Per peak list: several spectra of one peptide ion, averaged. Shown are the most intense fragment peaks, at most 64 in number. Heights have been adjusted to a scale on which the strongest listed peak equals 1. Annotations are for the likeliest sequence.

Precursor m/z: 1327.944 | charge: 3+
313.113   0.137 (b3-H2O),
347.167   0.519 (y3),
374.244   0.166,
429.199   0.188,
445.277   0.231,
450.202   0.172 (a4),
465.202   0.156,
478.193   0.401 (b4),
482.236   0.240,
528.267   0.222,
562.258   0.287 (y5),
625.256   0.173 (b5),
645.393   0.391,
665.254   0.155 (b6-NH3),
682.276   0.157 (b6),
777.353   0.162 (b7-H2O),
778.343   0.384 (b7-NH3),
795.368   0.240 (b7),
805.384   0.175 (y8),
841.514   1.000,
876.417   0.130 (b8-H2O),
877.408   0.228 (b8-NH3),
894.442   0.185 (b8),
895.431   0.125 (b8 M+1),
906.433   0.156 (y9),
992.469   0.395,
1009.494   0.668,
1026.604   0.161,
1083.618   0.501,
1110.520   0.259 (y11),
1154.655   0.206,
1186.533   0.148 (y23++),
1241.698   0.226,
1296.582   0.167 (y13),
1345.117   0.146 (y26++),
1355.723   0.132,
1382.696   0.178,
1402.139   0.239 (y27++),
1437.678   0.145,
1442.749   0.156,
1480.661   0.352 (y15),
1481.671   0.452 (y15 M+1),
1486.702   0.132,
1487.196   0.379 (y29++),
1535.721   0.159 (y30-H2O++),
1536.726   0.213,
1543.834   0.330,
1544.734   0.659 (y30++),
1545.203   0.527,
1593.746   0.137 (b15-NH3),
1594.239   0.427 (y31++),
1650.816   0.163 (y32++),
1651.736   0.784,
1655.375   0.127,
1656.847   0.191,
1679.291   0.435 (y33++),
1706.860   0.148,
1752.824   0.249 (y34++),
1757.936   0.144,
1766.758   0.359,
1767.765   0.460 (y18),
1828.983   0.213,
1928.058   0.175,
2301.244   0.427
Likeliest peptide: NTDFFGLVDGLNFAVQYQGKN(deam)GN(deam)PSGEGFTSGVTNN(deam)GR
Assignment confidence: low
Other candidates: NTDFFGLVDGLN(deam)FAVQYQGKN(deam)GNPSGEGFTSGVTNN(deam)GR, very low

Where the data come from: Species sampled: Escherichia coli. Fragmentation method: HCD.